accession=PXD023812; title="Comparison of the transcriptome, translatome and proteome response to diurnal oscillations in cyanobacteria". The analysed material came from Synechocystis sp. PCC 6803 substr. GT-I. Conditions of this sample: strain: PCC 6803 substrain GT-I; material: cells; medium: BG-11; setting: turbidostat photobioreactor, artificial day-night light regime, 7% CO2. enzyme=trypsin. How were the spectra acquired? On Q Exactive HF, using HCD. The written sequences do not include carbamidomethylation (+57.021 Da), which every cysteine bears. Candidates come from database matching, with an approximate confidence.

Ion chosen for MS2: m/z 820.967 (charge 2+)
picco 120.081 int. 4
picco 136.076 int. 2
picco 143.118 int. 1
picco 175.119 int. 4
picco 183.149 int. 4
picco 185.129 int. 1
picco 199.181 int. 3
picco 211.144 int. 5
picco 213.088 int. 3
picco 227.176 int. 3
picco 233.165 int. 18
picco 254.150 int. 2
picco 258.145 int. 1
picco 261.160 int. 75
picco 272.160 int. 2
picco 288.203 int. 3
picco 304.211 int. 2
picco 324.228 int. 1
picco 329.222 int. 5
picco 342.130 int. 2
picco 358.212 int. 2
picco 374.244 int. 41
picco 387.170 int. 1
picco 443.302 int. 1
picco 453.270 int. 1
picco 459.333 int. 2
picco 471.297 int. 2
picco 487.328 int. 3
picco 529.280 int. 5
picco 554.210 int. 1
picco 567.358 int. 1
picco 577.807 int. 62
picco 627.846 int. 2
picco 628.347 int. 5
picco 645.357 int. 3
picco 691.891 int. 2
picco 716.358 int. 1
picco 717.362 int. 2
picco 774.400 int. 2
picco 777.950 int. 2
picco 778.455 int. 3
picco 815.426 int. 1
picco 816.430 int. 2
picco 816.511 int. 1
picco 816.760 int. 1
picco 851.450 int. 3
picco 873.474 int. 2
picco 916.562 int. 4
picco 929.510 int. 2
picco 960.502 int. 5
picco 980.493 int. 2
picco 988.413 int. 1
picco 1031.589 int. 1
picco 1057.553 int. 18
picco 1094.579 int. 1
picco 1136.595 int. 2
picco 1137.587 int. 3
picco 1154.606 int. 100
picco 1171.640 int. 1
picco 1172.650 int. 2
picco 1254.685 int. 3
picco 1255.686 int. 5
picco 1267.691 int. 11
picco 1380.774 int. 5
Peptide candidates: {"IFILPPSVEVLEER": 0.99}
Calculated mass: 1639.9185 Da | Bonds covered: 9 of 13 | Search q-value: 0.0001 | Organism: Synechocystis sp. | Observed mass: 1639.919 Da | Order not fixed by the main ion series: I1-F2, V10-E13
Explained peaks:
mz,ion
175.119,y1
645.357,y5
774.400,y6
873.474,y7
960.502,y8
1057.553,y9
529.280,y9²⁺
1154.606,y10
577.807,y10²⁺
1267.691,y11
1380.774,y12
261.160,b2
374.244,b3
487.328,b4
1136.595,y10-H2O
1137.587,y10-NH3
233.165,a2
459.333,a4
183.149,int LP-CO
199.181,int IL-CO
211.144,int LP
227.176,int IL
324.228,int ILP
471.297,int FILP
120.081,imm. F